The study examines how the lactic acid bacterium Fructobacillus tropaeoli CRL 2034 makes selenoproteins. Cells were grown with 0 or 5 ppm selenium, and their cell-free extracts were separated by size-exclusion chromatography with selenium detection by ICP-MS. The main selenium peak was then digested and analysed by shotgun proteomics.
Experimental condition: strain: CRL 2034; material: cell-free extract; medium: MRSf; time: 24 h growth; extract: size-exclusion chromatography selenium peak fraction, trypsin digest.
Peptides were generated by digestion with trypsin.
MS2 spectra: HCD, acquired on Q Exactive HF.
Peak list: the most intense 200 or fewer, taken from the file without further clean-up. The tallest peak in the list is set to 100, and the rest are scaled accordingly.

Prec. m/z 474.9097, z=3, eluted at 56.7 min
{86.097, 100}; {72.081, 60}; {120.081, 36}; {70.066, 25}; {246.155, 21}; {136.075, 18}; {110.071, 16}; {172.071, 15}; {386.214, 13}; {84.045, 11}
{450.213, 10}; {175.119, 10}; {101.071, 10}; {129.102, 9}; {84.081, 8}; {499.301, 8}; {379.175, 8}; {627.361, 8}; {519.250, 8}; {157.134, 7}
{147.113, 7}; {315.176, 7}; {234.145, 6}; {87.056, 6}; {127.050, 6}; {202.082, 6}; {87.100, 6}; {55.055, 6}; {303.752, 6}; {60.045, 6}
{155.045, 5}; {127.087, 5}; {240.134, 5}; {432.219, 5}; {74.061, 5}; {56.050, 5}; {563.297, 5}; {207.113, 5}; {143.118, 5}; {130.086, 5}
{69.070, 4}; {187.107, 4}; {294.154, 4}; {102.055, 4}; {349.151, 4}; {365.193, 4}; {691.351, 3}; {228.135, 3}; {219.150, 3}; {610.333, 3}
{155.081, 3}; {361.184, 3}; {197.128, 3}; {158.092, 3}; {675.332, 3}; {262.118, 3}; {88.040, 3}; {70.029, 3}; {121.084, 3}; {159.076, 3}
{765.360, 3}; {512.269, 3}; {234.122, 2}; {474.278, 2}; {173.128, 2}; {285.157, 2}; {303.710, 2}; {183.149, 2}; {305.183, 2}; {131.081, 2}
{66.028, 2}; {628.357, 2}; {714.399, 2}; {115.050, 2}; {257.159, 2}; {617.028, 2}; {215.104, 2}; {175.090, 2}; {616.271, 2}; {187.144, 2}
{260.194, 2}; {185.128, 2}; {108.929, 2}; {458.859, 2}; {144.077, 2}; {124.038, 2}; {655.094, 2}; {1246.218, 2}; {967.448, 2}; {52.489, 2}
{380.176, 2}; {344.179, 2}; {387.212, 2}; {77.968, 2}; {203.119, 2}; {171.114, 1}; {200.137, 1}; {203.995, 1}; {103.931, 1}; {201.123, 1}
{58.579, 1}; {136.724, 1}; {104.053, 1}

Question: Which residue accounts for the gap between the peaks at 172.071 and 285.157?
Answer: The distance between the peaks is 113.086, which fits the residue mass of leucine or isoleucine (L/I), 113.084.

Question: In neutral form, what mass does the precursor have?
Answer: 1421.707 Da, i.e. (m/z − 1.00728) × 3.

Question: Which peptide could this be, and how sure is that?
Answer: GNISNFVQLAGM(+15.99)R, probability 0.99

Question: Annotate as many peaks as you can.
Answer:
ion	m/z
imm S	60.05
imm V	72.08
imm Q-NH3	84.05
imm L/I	86.10
imm N	87.06
imm L/I isotope	87.10
imm Q	101.07
imm M	104.05
imm F	120.08
imm F isotope	121.08
a2	144.08
b2-NH3	155.05
int(LA-CO)	157.13
y1-NH3	158.09
b2	172.07
int(IS-CO)	173.13
y1	175.12
int(LA)	185.13
int(NI-CO)	200.14
int(IS)	201.12
int(SN)	202.08
int(NI)	228.14
int(NF-CO)	234.12
a3	257.16
int(NF)	262.12
b3	285.16
y3-CH4SO	315.18
int(SNF)	349.15
int(NFV)	361.18
y3	379.18
y3 isotope	380.18
y4-CH4SO	386.21
y4	450.21
y5-CH4SO	499.30
y5	563.30
b6-NH3	616.27
y6	691.35

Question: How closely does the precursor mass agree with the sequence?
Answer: The calculated m/z equals 474.9101; accordingly, the error equals -0.9 ppm.

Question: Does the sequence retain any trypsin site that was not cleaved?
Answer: Count: 0.

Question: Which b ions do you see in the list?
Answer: b2 and b3.